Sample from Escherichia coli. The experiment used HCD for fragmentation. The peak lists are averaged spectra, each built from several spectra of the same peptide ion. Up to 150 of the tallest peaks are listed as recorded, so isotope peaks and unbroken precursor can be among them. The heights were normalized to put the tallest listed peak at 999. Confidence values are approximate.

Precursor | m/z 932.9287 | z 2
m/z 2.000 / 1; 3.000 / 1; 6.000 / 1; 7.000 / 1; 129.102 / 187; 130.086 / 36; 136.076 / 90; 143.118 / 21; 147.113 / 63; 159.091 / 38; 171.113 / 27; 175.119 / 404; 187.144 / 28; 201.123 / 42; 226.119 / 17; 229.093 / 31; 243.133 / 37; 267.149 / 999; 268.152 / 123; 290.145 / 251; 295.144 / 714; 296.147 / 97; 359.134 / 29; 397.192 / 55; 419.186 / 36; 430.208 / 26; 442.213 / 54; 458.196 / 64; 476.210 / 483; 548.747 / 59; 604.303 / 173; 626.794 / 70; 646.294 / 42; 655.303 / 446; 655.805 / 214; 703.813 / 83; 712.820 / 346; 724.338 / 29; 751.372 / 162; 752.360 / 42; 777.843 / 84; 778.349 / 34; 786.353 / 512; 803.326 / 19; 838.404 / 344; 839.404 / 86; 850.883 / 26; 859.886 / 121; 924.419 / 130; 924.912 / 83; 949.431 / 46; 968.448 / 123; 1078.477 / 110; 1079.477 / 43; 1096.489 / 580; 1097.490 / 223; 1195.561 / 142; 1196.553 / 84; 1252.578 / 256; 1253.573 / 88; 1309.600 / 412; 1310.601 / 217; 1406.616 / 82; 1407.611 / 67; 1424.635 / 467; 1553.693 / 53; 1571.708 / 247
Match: FFFNGGVEESFKGEDR
Match confidence: near certain, 99%
PTMs: none | Monoisotopic mass: 1863.8428 Da | Intensity explained: 74% | Bonds covered: 13 of 15 | Stretches of unproven order: none
Fragment ions: 175.119 is y1, 290.145 is y2, 419.186 is y3, 476.210 is y4, 604.303 is y5, 751.372 is y6, 838.404 is y7, 1096.489 is y9, 548.747 is y9 2+, 1195.561 is y10, 1252.578 is y11, 626.794 is y11 2+, 1309.600 is y12, 655.303 is y12 2+, 295.144 is b2, 442.213 is b3, 458.196 is y4-H2O, 949.431 is y8-H2O, 1078.477 is y9-H2O, 646.294 is y12-H2O 2+, 1406.616 is y13-NH3, 703.813 is y13-NH3 2+, 1553.693 is y14-NH3, 850.883 is y15-NH3 2+, 267.149 is a2, 924.419 is prec-NH3 2+, 229.093 is int(NGG), 268.152 is a2 13C, 296.147 is b2 13C, 655.805 is y12 2+ 13C, 839.404 is y7 13C, 924.912 is prec-NH3 2+ 13C, 1079.477 is y9-H2O 13C, 1097.490 is y9 13C, 1196.553 is y10 13C, 1253.573 is y11 13C, 1310.601 is y12 13C, 1407.611 is y13-NH3 13C